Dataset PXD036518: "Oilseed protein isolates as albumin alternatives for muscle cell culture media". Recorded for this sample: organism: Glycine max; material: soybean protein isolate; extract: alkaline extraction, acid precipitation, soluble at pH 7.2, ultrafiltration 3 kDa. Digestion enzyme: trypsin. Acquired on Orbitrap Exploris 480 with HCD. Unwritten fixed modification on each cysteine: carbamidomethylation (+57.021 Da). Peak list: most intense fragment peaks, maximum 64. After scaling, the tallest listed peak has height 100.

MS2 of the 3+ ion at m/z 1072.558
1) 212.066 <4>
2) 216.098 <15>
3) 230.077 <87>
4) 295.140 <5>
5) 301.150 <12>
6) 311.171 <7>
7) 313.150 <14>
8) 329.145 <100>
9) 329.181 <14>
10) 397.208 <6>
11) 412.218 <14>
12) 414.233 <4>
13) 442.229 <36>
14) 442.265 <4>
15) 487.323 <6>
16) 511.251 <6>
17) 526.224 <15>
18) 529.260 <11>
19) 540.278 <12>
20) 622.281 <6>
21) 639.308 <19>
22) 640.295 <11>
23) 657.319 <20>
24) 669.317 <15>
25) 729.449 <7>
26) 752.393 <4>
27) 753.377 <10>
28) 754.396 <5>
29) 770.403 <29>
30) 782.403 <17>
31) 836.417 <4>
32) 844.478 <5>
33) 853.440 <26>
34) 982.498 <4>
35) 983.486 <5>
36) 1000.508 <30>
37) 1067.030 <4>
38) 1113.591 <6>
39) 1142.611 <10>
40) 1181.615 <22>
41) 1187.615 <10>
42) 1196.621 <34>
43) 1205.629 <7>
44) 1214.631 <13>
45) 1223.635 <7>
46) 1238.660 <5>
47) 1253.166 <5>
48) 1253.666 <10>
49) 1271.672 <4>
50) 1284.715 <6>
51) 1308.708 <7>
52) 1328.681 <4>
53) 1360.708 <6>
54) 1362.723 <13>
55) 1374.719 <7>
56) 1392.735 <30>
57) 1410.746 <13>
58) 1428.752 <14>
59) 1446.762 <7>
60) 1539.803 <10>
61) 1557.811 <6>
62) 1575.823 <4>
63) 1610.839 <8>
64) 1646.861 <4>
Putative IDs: {"DNVISQIPSQVQELAFPGSAK(hex)DIENLIK": "very low"}
Precursor neutral mass: 3214.652 Da
Assignments: {"b2-H2O+": 212.066, "int(SQ)": 216.098, "b2+": 230.077, "int(PSQ-H2O)": 295.140, "a3+": 301.150, "int(ISQ-H2O)": 311.171, "int(PSQ)": 313.150, "b3+": 329.145, "int(ISQ)": 329.181, "int(PSQV)": 412.218, "a4+": 414.233, "b4+": 442.229, "int(ISQI)": 442.265, "y4+": 487.323, "b5-H2O+": 511.251, "b5+": 529.260, "int(PSQVQ)": 540.278, "b6-H2O+": 639.308, "b6-NH3+": 640.295, "b6+": 657.319, "int(PSQVQE)": 669.317, "y6+": 729.449, "b7-H2O+": 752.393, "b7-NH3+": 753.377, "b7+": 770.403, "y7+": 844.478, "b11+": 1181.615, "y21-H2O++": 1214.631, "y21++": 1223.635, "y22-NH3++": 1271.672, "y12-H2O+": 1428.752, "y12+": 1446.762, "y13-H2O+": 1575.823, "y14-H2O+": 1646.861}